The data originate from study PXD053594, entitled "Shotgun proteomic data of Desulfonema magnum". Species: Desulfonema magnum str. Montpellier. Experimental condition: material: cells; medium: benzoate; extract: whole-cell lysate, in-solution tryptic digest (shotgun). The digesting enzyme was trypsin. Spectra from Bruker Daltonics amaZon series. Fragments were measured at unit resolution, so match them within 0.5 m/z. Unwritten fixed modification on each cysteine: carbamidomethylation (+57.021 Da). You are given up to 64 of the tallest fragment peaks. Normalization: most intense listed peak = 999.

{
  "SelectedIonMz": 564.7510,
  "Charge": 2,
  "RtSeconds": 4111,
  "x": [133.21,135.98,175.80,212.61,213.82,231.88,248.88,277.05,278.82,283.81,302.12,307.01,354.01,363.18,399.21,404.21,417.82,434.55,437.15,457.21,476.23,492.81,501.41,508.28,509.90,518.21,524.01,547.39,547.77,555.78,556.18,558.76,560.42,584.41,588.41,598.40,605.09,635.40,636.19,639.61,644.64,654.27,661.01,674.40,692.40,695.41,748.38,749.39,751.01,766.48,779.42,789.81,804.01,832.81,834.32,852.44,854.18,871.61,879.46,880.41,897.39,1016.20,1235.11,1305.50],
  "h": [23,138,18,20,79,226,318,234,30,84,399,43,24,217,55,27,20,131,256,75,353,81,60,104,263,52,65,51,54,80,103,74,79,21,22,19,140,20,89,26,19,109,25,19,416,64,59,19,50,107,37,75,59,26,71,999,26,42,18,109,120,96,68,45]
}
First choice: LYCSELMGR
Match probability: 0.99
Other possibilities: none in contention
Chemical formula: C47H77N13O15S2
Monoisotopic mass: 1127.5104 Da
Explained intensity: 58%
Bonds covered: 7 of 8
From protein: Cyclohexane-1-carbonyl-CoA dehydrogenase (acdA3, A0A975BLG8)
Protein positions: 324-332
Peak assignments:
imm(Y) 135.98
y2 231.88
a2 248.88
b2 277.05
y3 363.18
b3 437.15
y4 476.23
y8^2 508.28
b4 524.01
precursor-H2O^2 555.78
y5-NH3 588.41
y5 605.09
y6-H2O 674.40
y6 692.40
b6-H2O 748.38
b6-H2O isotope 749.39
b6 766.48
y7-H2O 834.32
y7 852.44
b7-H2O 879.46
b7 897.39